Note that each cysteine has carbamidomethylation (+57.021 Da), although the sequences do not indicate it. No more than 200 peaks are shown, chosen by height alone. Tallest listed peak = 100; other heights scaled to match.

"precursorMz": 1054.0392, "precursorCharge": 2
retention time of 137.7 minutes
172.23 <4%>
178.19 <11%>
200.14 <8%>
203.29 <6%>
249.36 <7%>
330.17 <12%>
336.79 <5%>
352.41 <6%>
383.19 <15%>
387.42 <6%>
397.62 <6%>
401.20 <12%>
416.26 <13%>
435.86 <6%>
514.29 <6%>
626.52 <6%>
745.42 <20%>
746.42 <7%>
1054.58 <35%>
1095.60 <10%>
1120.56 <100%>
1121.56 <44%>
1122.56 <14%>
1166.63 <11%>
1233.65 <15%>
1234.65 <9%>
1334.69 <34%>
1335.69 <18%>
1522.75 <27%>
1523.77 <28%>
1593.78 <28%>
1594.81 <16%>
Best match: ALSEIAGMTLPYDTLDQVR[Methyl], 35%
Neutral mass: 2106.064 Da
Identified fragments: 416.26 y3, 745.42 y6, 1120.56 y9, 1233.65 y10, 1334.69 y11, 1522.75 y13, 1593.78 y14, 401.20 b4, 514.29 b5, 383.19 b4-H2O, 330.17 int(LSE), 746.42 y6 13C, 1121.56 y9 13C, 1122.56 y9 13C2, 1234.65 y10 13C, 1335.69 y11 13C, 1523.77 y13 13C

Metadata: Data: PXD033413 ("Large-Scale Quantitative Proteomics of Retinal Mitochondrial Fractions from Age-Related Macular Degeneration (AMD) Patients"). The sample is from Homo sapiens. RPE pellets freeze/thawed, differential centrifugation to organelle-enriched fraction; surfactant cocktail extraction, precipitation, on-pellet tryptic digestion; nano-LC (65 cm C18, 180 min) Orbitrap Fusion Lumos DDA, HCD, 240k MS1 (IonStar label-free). Sample conditions: material: retinal pigment epithelium, organelle-enriched fraction; clinical group: early AMD (Minnesota Grading System stage 2). The proteins had been digested by trypsin. These spectra were measured on Orbitrap Fusion Lumos.